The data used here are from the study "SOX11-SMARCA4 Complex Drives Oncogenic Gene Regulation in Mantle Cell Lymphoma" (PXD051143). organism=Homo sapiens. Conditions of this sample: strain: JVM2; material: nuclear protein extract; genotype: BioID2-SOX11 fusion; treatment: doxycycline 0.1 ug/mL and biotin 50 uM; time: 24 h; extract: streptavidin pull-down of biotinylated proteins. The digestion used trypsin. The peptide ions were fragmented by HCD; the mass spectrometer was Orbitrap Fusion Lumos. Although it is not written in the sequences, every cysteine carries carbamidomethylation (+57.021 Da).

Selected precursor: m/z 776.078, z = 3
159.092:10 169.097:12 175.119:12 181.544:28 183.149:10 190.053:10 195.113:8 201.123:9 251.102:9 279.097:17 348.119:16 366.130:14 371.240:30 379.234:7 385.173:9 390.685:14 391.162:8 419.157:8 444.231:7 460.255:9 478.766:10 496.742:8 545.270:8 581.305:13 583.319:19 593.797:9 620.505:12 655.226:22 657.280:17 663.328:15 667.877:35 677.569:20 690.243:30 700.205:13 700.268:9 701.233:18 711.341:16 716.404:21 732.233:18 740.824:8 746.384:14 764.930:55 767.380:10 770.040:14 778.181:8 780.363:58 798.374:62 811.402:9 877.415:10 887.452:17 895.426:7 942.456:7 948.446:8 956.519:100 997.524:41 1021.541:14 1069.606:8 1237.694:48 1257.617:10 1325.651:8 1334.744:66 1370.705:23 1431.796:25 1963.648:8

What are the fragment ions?
175.119 [y1], 371.240 [y3], 583.319 [y5], 746.384 [y6], 956.519 [y8], 478.766 [y8(2+)], 1069.606 [y9], 1237.694 [y11], 1334.744 [y12], 667.877 [y12(2+)], 1431.796 [y13], 716.404 [y13(2+)], 764.930 [y14(2+)], 711.341 [b8], 798.374 [b9], 895.426 [b10], 496.742 [b11(2+)], 545.270 [b12(2+)], 593.797 [b13(2+)], 1257.617 [b14], 1370.705 [b15], 780.363 [b9-18], 390.685 [b9-18(2+)], 877.415 [b10-18], 169.097 [internal-PA], 195.113 [internal-PP], 379.234 [internal-PPAL], 460.255 [internal-PPPPA]

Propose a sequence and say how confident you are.
HGLTSGSASPPPPALPLYPDPVR
Est. probability: 99%